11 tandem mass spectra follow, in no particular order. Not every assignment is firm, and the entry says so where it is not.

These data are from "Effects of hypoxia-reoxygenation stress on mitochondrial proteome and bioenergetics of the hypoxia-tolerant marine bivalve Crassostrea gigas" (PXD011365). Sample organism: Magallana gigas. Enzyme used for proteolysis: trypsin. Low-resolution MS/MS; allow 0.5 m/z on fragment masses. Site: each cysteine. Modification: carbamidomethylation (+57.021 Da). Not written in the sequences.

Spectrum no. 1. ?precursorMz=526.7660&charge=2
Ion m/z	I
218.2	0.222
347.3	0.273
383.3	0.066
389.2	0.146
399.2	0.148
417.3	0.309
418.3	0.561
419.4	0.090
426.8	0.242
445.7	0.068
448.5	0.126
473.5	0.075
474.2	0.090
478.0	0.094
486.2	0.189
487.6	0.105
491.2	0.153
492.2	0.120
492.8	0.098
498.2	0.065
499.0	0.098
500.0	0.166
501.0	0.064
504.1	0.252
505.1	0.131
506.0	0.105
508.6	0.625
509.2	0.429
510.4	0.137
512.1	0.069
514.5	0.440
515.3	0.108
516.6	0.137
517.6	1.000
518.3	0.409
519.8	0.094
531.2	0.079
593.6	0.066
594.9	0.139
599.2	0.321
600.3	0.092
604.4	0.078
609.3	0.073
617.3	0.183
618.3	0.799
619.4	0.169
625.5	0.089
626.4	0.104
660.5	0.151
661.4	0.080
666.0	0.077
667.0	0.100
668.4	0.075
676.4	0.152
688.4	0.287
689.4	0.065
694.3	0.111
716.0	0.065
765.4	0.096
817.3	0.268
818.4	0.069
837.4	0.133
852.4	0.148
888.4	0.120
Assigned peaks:
218.2  y2 +AK
347.3  y3 +E
418.3  y4 +A
531.2  y5 +L
618.3  y6 +S
765.4  y7 +F
383.3  y7^2
852.4  y8 +S
426.8  y8^2
617.3  b6-H2O
688.4  b7-H2O
817.3  b8-H2O
888.4  b9-H2O
517.6  p-H2O^2
419.4  y4+i
619.4  y6+i
689.4  b7-H2O+i
818.4  b8-H2O+i
Top candidate: EASFSLAEAK, probability 99%

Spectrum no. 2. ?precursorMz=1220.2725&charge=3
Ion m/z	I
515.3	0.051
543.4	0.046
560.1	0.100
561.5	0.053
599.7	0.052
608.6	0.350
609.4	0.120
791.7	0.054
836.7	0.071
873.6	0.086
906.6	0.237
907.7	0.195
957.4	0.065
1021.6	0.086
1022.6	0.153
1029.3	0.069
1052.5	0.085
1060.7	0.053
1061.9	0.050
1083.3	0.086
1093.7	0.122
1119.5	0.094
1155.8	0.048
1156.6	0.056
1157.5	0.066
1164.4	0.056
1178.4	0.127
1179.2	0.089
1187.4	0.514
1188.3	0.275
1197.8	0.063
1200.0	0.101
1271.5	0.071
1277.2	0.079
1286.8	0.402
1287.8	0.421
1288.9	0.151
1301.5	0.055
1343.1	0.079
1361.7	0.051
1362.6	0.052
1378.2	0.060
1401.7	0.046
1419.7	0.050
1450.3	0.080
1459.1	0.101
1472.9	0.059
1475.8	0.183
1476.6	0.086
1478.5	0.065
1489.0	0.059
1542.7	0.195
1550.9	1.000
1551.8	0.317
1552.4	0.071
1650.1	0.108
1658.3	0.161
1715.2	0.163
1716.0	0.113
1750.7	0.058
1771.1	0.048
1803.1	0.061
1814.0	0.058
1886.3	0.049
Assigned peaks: no ion series assigned
Top candidate: unassigned

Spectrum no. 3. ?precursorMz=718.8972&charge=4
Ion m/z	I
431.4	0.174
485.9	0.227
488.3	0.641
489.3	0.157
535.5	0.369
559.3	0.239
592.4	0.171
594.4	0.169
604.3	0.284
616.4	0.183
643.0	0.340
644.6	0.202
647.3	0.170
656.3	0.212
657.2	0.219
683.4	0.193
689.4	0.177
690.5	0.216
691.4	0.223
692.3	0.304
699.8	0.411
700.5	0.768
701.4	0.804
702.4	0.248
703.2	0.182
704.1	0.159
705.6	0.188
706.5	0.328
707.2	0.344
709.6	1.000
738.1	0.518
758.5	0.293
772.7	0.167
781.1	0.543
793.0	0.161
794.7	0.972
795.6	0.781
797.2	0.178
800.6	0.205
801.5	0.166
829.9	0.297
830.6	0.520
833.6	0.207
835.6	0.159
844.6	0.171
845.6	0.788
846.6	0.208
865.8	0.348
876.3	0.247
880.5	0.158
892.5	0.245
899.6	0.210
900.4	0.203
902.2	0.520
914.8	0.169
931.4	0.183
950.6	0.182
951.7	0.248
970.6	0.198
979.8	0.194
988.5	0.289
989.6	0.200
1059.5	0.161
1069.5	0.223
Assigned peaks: no ion series assigned
Top candidate: no confident match

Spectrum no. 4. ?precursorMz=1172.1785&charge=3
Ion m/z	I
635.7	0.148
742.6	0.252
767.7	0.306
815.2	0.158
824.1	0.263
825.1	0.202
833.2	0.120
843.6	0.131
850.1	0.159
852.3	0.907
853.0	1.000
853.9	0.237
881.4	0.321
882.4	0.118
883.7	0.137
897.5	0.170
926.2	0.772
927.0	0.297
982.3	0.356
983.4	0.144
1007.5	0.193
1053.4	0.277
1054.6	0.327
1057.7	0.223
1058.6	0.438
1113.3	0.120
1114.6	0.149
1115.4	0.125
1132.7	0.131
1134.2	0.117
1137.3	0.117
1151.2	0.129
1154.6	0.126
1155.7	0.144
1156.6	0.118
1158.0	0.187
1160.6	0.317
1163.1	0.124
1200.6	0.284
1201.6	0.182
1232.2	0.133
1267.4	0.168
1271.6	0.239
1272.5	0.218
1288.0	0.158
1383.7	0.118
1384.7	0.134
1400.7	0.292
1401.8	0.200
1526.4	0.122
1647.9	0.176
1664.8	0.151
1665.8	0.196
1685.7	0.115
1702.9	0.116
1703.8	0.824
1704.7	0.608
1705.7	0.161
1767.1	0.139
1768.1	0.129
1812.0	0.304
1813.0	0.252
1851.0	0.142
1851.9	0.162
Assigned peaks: no ion series assigned
Top candidate: no reliable match

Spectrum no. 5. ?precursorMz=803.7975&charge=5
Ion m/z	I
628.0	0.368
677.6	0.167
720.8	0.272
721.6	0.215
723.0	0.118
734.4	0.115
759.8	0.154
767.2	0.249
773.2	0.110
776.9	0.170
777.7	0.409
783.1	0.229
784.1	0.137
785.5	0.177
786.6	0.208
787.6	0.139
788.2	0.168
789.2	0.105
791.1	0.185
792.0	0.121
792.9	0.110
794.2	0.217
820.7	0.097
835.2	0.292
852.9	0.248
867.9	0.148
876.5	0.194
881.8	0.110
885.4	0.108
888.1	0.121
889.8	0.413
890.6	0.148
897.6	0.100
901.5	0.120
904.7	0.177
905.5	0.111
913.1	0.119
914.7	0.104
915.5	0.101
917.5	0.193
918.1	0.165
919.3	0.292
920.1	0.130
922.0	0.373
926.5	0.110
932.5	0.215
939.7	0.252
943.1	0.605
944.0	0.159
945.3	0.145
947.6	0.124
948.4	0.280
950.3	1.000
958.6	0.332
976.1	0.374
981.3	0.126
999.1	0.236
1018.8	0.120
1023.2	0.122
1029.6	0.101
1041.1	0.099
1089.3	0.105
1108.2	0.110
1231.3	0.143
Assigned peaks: no ion series assigned
Top candidate: unidentified

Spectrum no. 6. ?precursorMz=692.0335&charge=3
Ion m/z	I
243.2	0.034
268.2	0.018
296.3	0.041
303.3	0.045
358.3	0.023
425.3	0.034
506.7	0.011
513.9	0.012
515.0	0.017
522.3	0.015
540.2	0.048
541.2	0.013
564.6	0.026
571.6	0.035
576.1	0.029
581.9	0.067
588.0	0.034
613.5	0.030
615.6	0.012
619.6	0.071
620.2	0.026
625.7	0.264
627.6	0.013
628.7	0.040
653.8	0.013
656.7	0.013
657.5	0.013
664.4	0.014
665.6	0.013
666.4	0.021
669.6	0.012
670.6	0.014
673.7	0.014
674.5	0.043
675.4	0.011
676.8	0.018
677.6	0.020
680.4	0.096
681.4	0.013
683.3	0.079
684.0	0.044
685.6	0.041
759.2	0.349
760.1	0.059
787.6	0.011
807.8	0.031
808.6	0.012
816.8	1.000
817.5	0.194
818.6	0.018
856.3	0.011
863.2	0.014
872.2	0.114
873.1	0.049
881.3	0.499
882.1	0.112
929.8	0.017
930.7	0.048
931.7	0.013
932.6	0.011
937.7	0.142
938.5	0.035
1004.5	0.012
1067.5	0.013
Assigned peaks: no ion series assigned
Top candidate: none found

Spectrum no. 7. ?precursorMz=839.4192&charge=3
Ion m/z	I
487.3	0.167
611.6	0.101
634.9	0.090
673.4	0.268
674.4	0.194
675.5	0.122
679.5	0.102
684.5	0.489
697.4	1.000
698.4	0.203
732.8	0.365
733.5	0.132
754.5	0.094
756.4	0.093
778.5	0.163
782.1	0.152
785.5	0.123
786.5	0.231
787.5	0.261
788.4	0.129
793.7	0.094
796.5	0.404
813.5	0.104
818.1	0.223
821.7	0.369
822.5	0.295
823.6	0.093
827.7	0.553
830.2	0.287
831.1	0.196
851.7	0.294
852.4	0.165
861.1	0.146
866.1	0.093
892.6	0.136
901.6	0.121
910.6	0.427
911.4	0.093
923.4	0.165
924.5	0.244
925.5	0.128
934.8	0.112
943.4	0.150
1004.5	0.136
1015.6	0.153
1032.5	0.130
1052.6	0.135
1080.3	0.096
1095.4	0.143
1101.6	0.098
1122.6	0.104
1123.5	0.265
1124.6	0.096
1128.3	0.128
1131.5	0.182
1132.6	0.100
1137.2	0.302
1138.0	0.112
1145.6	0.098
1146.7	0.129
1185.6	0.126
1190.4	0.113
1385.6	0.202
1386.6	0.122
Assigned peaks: no ion series assigned
Top candidate: unassigned

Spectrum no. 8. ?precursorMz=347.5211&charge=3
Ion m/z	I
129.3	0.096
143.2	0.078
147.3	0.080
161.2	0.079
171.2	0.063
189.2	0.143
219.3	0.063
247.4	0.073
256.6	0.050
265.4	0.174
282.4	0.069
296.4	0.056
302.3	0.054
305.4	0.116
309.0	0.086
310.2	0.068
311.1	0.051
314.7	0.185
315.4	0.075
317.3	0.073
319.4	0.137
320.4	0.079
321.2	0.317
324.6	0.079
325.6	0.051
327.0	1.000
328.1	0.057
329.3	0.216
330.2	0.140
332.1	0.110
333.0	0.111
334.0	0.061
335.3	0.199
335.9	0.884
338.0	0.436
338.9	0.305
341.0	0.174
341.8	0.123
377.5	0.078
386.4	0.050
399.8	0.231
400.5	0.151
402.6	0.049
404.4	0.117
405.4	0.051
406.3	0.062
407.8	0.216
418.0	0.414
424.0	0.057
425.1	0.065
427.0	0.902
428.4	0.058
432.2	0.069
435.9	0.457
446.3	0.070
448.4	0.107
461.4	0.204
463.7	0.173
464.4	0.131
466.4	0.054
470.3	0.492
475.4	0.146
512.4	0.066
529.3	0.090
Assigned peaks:
432.2  y4
529.3  y5 +P
265.4  y5^2
309.0  y6^2 +S
427.0  y8^2 +VH
470.3  y9^2 +S
189.2  b2 +TS
305.4  b6^2
Top candidate: TSVHSPGSIR, probability 65%

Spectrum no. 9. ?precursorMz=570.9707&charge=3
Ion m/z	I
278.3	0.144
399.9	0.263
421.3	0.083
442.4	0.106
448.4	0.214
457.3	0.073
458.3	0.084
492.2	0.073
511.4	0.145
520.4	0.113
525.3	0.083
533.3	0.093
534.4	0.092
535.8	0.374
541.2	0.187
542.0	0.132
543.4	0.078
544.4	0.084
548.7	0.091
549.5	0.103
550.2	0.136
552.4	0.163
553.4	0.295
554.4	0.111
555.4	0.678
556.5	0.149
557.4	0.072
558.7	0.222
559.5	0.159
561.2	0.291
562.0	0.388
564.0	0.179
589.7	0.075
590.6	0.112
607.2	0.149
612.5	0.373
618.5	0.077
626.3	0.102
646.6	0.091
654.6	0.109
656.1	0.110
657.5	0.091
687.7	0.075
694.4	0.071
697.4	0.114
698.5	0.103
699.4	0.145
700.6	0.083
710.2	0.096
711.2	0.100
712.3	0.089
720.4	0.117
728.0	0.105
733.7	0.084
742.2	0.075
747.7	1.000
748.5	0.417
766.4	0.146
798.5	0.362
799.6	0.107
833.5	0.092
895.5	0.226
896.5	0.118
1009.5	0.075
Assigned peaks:
458.3  y4
555.4  y5 +P
612.5  y6 +G
798.5  y7 +W
399.9  y7^2
626.3  y11^2
457.3  b8^2
442.4  b4-H2O
556.5  y5+i
799.6  y7+i
Top candidate: EAMKPNIEWGPALVR, probability 90%

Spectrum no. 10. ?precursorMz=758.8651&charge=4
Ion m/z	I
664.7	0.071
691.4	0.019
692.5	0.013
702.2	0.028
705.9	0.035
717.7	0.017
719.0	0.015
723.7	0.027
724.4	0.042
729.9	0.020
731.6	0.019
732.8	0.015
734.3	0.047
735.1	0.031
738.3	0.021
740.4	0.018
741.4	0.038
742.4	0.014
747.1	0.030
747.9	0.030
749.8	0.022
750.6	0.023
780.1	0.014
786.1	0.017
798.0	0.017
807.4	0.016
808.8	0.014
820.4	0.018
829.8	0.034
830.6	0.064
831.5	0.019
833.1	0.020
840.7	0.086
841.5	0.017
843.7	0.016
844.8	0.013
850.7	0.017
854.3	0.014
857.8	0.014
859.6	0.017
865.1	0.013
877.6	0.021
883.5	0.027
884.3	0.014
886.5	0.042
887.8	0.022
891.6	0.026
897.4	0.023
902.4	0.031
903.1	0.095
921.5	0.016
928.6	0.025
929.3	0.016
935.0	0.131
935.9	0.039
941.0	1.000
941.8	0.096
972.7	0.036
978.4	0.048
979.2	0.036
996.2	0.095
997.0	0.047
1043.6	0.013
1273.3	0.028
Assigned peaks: no ion series assigned
Top candidate: unidentified

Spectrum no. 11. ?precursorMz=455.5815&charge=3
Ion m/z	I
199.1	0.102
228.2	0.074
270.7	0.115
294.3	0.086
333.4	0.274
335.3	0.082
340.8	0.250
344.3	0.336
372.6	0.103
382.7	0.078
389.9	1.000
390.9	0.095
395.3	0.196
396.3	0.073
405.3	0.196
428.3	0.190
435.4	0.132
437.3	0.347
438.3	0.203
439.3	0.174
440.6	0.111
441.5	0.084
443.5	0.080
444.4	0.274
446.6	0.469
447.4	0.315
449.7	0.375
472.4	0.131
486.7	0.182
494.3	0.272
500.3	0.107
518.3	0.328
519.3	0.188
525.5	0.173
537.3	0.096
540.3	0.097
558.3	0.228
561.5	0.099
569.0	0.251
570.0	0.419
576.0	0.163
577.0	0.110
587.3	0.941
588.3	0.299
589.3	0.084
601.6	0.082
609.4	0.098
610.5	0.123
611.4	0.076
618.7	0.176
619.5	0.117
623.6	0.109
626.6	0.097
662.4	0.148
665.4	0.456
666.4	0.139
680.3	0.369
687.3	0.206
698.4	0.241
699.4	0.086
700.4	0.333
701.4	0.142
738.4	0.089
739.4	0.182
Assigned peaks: no ion series assigned
Top candidate: no confident match